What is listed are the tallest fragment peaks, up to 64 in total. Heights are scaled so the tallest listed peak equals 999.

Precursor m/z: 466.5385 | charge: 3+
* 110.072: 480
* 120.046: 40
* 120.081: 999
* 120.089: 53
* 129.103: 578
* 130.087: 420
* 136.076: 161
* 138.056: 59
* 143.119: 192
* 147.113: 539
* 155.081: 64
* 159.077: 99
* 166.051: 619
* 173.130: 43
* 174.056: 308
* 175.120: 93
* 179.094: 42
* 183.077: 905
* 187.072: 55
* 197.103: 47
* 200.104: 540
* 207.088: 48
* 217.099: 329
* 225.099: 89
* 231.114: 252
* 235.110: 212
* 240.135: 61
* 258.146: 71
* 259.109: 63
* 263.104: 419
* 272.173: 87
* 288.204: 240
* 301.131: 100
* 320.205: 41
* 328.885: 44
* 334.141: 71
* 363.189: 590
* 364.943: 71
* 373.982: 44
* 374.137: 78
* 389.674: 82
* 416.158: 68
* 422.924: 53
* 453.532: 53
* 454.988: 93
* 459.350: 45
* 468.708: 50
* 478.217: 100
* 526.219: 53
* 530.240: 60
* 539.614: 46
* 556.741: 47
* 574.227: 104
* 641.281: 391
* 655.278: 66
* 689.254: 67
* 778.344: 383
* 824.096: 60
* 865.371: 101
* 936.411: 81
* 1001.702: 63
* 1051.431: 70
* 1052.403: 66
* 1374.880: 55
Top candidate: AQFDASHYDSEK, probability 0.99
Modifications: none; Elemental formula: C60H84N16O23; Error: +3.0 ppm; Species: Homo sapiens; Observed mass: 1396.594 Da
Ion assignments:
* 110.072: 480 [imm H]
* 120.046: 40 [?]
* 120.081: 999 [imm F]
* 120.089: 53 [?]
* 129.103: 578 [y1-H2O]
* 130.087: 420 [y1-NH3]
* 136.076: 161 [imm Y]
* 138.056: 59 [?]
* 143.119: 192 [?]
* 147.113: 539 [y1]
* 155.081: 64 [?]
* 159.077: 99 [int AS]
* 166.051: 619 [?]
* 173.130: 43 [?]
* 174.056: 308 [?]
* 175.120: 93 [?]
* 179.094: 42 [?]
* 183.077: 905 [b2-NH3]
* 187.072: 55 [int DA]
* 197.103: 47 [int SH-CO]
* 200.104: 540 [b2]
* 207.088: 48 [int SH-H2O]
* 217.099: 329 [?]
* 225.099: 89 [int SH]
* 231.114: 252 [?]
* 235.110: 212 [int FD-CO]
* 240.135: 61 [?]
* 258.146: 71 [y2-H2O]
* 259.109: 63 [?]
* 263.104: 419 [int FD]
* 272.173: 87 [?]
* 288.204: 240 [?]
* 301.131: 100 [int HY]
* 320.205: 41 [?]
* 328.885: 44 [?]
* 334.141: 71 [int FDA]
* 363.189: 590 [y3]
* 364.943: 71 [?]
* 373.982: 44 [?]
* 374.137: 78 [?]
* 389.674: 82 [y6(2+)]
* 416.158: 68 [int HYD]
* 422.924: 53 [?]
* 453.532: 53 [?]
* 454.988: 93 [?]
* 459.350: 45 [?]
* 468.708: 50 [y8(2+)]
* 478.217: 100 [y4]
* 526.219: 53 [y9(2+)]
* 530.240: 60 [?]
* 539.614: 46 [?]
* 556.741: 47 [?]
* 574.227: 104 [?]
* 641.281: 391 [y5]
* 655.278: 66 [y11-NH3(2+)]
* 689.254: 67 [?]
* 778.344: 383 [y6]
* 824.096: 60 [?]
* 865.371: 101 [y7]
* 936.411: 81 [y8]
* 1001.702: 63 [?]
* 1051.431: 70 [y9]
* 1052.403: 66 [?]
* 1374.880: 55 [?]

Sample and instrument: The biological material was derived from Homo sapiens. MS2 fragmentation method: HCD.